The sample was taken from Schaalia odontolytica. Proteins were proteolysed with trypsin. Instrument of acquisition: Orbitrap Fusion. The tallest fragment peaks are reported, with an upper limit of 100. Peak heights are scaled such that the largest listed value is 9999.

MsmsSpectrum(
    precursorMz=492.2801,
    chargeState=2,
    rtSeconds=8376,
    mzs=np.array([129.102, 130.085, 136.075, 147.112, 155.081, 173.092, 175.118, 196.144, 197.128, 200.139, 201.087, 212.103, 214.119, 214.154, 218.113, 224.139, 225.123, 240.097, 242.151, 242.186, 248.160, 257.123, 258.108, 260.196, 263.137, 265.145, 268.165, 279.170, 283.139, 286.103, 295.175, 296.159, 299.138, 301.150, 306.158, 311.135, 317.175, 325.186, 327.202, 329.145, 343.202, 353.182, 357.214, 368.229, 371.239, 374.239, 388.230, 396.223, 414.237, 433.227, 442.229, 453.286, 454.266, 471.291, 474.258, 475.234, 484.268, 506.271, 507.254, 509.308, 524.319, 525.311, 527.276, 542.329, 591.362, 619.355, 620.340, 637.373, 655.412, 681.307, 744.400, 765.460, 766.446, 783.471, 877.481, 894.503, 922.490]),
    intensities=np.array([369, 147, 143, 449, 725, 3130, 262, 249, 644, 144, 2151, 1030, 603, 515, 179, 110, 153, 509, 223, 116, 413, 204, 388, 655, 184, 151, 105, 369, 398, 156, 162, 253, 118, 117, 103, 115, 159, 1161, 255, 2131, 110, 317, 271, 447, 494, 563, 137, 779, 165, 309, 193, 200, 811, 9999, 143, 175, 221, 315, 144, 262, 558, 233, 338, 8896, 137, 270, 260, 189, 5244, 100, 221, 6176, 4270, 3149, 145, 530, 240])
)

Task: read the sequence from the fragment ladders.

The precursor m/z of 492.2801 at charge 2+ translates to a neutral mass of 982.546 Da.

y ions, from the C-terminus, starting at water plus a proton (19.018):
y1 147.112: +128.094 = K
y2 260.196: +113.084 = L/I
y3 374.239: +114.043 = N
y4 471.291: +97.052 = P
y5 542.329: +71.038 = A
y6 655.412: +113.083 = L/I
y7 783.471: +128.059 = Q
Going from the last y ion to the whole peptide (MH+): 200.08 = a gap consistent with A + E

Starting from a proton (1.007), the b series reads from the N-terminus:
b2 201.087: +200.080 = a gap consistent with A + E
b3 329.145: +128.058 = Q
b4 442.229: +113.084 = L/I

The steps fix [gap 200.080]QLAPNLK, where a mass stands for residues that they leave open. Read L as L or I.

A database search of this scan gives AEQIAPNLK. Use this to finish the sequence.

AE accounts for the 200.080 gap (calc. 200.080).
Total: 982.545 Da calculated, 982.546 Da from the precursor.

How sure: 99%
Labelled peaks: 129.10 [y1-H2O], 130.09 [y1-NH3], 147.11 [y1], 173.09 [a2], 201.09 [b2], 212.10 [int PN], 214.15 [int QI-CO], 240.10 [int EQ-H2O], 242.15 [int QI], 242.19 [y2-H2O], 258.11 [int EQ], 260.20 [y2], 283.14 [int APN], 301.15 [a3], 311.14 [b3-H2O], 325.19 [int PNL], 329.15 [b3], 357.21 [y3-NH3], 374.24 [y3], 396.22 [int IAPN], 414.24 [a4], 442.23 [b4], 454.27 [y4-NH3], 471.29 [y4], 542.33 [y5], 655.41 [y6], 766.45 [y7-NH3], 783.47 [y7], 894.50 [y8-H2O]